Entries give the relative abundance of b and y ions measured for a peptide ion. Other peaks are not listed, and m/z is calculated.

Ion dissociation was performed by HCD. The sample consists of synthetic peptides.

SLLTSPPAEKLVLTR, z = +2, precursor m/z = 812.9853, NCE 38
175.119 170 y1
201.123 589 b2
276.167 40 y2
314.207 140 b3
389.251 70 y3
415.255 30 b4
488.319 90 y4
513.819 330 y9++
562.345 709 y10++
601.403 130 y5
605.861 30 y11++
729.498 210 y6
858.541 80 y7
929.578 110 y8
1026.631 569 y9
1123.683 999 y10
1210.715 310 y11
1311.763 290 y12
1424.847 50 y13

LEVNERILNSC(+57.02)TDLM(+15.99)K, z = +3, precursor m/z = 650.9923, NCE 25
147.113 10 y1
243.134 380 b2
342.202 40 b3
407.232 20 y3
427.740 40 b7++
435.688 20 y7++
484.282 20 b8++
492.710 20 y8++
522.259 10 y4
541.304 30 b9++
584.820 20 b10++
623.307 50 y5
683.844 30 y11++
741.389 20 b6
748.366 50 y12++
783.338 40 y6
805.387 330 y13++
854.921 999 y14++
870.370 70 y7
919.443 210 y15++
967.557 30 b8
984.412 90 y8
1081.600 20 b9
1097.497 10 y9

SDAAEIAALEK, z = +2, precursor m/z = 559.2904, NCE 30
147.113 180 y1
203.066 909 b2
274.103 989 b3
276.155 160 y2
345.140 240 b4
389.239 180 y3
458.261 30 y9++
460.277 260 y4
474.183 170 b5
531.314 609 y5
587.267 30 b6
644.398 729 y6
658.304 20 b7
729.341 20 b8
773.440 999 y7
844.477 719 y8
915.515 519 y9
971.468 40 b10
1030.542 50 y10

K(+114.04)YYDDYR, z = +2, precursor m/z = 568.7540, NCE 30
175.119 60 y1
338.182 929 y2
406.208 170 b2
453.209 160 y3
568.236 350 y4
684.299 20 b4
731.299 999 y5
799.326 130 b5
894.363 390 y6

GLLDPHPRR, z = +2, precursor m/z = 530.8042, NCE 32
171.113 30 b2
175.119 100 y1
283.169 30 y4++
331.696 999 y5++
428.273 110 y3
445.751 10 y7++
633.336 10 b6
662.385 40 y5
886.489 20 b8

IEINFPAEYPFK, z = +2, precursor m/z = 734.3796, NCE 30
147.113 60 y1
243.134 739 b2
294.181 30 y2
356.218 70 b3
391.234 340 y3
426.219 50 y7++
470.261 70 b4
499.753 30 y8++
554.297 230 y4
617.329 70 b5
683.340 40 y5
754.377 60 y6
851.430 999 y7
998.498 270 y8
1112.541 300 y9
1225.625 220 y10
1354.668 40 y11

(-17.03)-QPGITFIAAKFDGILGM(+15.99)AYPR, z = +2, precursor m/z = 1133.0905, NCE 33
175.119 90 y1
209.092 40 b2
272.172 260 y2
379.198 529 b4
435.235 110 y3
480.245 999 b5
506.272 110 y4
627.314 340 b6
628.311 60 y11++
653.308 30 y5
692.358 50 y12++
710.329 150 y6
727.877 40 y13++
740.398 320 b7
763.395 60 y14++
811.435 150 b8
819.937 60 y15++
823.413 110 y7
882.472 40 b9
893.471 50 y16++
936.497 30 y8
943.995 80 y17++
993.519 330 y9
1029.048 40 y19++
1108.546 170 y10
1157.635 70 b11
1255.614 380 y11
1272.662 120 b12
1383.709 230 y12
1454.746 240 y13
1525.783 420 y14
1638.867 150 y15
1785.936 80 y16
1886.983 30 y17

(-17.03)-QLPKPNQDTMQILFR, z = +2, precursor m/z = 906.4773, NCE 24
175.119 120 y1
322.176 130 b3
435.271 120 y3
450.271 150 b4
547.324 30 b5
548.355 40 y4
676.414 60 y5
681.845 210 y11++
745.887 50 b13++
794.419 849 y13++
807.455 40 y6
904.452 160 b8
908.502 190 y7
1005.500 30 b9
1023.529 120 y8
1151.588 80 y9
1265.631 60 y10
1362.683 999 y11
1377.683 40 b12
1490.767 60 b13

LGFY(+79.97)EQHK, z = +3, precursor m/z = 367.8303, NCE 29
147.113 350 y1
171.113 70 b2
284.172 290 y2
392.655 230 y5++
412.230 70 y3
466.189 360 y6++
494.700 360 y7++
541.273 270 y4
784.303 999 y5